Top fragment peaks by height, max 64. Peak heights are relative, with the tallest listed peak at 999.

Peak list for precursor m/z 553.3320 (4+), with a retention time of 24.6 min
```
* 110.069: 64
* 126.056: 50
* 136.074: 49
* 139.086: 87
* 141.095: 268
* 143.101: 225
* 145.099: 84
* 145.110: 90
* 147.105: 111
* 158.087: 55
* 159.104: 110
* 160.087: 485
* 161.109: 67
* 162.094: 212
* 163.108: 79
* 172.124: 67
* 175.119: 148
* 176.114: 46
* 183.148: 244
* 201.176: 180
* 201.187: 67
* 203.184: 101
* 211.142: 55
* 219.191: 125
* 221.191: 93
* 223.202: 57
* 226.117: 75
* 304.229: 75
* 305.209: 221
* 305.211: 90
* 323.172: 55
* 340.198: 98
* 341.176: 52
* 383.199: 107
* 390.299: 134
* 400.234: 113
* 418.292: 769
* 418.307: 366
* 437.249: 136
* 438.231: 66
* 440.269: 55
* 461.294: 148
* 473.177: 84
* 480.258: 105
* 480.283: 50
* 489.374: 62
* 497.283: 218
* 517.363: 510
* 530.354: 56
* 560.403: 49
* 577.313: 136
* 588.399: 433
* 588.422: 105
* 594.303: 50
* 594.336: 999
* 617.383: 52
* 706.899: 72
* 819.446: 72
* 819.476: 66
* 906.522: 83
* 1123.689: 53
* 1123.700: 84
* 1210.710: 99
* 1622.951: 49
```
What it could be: {"(itraq8)-IVAPISDSPK(itraq8)PPPQR": "99%"}
Mods: an iTRAQ 8-plex tag on the N-terminus and an iTRAQ 8-plex tag on K10
Elemental formula: C86[13C]14H168N26[15N]2O27
Calculated mass: 2209.3044 Da
Mass error: -2.5 ppm
Share of listed intensity explained: 46%
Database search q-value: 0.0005
From protein: 6-phosphogluconolactonase (Pgls, Q9CQ60)
Residues: 171-185
Measured neutral mass: 2209.299 Da
Peak assignments:
ion	m/z
y5	594.336
b1	418.292
b2	517.363
b3	588.399
y4	497.283
y1	175.119
y5-NH3	577.313
a1	390.299
y3	400.234
y3-NH3	383.199
y4-NH3	480.258
y8	1210.710
whole tag	305.211
int PQ	226.117
y10 2+	706.899
a2	489.374
int PPQ	323.172
y7	1123.689
a3	560.403

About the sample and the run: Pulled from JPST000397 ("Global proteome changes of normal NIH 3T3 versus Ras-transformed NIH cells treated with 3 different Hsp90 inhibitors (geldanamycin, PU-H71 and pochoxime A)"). Taxonomy: Mus musculus. Cell pellets after 24 h inhibitor or DMSO treatment; tryptic digestion, iTRAQ 8-plex labelling, peptide fractionation, LC-MS/MS on TripleTOF 5600, quantification with ProteinPilot. Recorded for this sample: material: cultured fibroblast cells; time: 24 h treatment; medium: DMEM with 10% fetal bovine serum; mixed in run: normal NIH-3T3 and Ras-transformed NIH-3T3 cells treated with vehicle (DMSO), geldanamycin, PU-H71 or pochoxime A. Protease used: trypsin. Instrument = TripleTOF 5600.